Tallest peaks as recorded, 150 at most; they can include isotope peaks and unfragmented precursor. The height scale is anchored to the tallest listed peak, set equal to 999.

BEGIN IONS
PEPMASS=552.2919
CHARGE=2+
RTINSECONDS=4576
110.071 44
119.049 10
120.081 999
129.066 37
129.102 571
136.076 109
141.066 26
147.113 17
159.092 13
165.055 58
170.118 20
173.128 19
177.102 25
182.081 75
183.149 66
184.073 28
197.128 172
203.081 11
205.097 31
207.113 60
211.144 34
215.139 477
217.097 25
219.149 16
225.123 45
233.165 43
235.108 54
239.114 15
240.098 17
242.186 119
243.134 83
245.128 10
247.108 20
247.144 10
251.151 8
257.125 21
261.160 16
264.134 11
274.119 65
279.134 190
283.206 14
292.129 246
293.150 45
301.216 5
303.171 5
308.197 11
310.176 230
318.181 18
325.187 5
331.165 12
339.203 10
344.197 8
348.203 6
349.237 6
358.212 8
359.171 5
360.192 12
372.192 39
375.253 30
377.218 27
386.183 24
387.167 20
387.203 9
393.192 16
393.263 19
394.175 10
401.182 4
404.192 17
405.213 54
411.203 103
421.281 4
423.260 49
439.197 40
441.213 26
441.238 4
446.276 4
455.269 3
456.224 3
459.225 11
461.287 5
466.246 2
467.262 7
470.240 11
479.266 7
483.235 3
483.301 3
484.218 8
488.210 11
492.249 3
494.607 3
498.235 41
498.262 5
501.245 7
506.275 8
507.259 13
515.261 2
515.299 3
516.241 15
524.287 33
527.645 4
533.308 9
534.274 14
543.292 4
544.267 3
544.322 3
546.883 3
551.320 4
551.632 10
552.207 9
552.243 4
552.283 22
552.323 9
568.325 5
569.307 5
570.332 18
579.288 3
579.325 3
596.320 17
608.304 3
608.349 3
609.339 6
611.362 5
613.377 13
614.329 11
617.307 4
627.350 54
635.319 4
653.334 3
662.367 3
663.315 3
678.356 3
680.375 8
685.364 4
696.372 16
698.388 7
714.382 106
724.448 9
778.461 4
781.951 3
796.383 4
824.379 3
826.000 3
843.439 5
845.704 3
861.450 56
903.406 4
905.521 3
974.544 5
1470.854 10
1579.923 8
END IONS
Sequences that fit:
1) ELFSGFLKY (prob. 99%)
Mods: none | Molecular formula: C55H78N10O14 | Matched intensity: 58% | Bonds covered: 7 of 8 | Protein match: Cytochrome P450 2B6 (CYP2B6, P20813) | Residues whose order the peaks leave open: E1-L2
Ions assigned:
m/z 120.081: immonium F
m/z 136.076: immonium Y
m/z 177.102: int. GF-CO
m/z 182.081: y1
m/z 205.097: int. GF
m/z 207.113: int. FS-CO
m/z 215.139: a2
m/z 217.097: int. FS-H2O
m/z 225.123: b2-H2O
m/z 233.165: int. LF-CO
m/z 235.108: int. FS
m/z 242.186: int. LK
m/z 243.134: b2
m/z 261.160: int. LF
m/z 274.119: int. FSG-H2O
m/z 292.129: int. FSG
m/z 293.150: y2-NH3
m/z 310.176: y2
m/z 318.181: int. GFL
m/z 372.192: b3-H2O
m/z 405.213: int. LFSG
m/z 423.260: y3
m/z 439.197: int. FSGF
m/z 446.276: int. GFLK
m/z 459.225: b4-H2O
m/z 516.241: b5-H2O
m/z 543.292: parent-H2O²⁺
m/z 570.332: y4
m/z 627.350: y5
m/z 663.315: b6-H2O
m/z 696.372: y6-H2O
m/z 714.382: y6
m/z 843.439: y7-H2O
m/z 861.450: y7

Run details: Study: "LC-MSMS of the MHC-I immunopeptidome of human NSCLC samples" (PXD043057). The material is from Homo sapiens. Experimental condition: material: lung tumor tissue; clinical group: non-small cell lung carcinoma; extract: MHC class I immunoprecipitation (W6/32), eluted peptides. Was there a digestion step? No, the peptides were measured without protease treatment. These spectra were measured on orbitrap.